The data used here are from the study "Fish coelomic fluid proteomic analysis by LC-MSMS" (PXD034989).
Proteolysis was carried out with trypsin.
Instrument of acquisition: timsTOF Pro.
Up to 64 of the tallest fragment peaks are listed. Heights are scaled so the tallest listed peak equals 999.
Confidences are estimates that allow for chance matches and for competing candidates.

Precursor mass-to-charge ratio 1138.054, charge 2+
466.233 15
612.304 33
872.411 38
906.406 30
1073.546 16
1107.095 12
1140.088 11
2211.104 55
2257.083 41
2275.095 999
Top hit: TPDANIFM[Oxidation]SPISISTAFAM[Oxidation]TK (prob. 0.60)
Identified fragments: 466.233 [y4], 612.304 [b6], 872.411 [y8], 906.406 [b8], 2275.095 [p]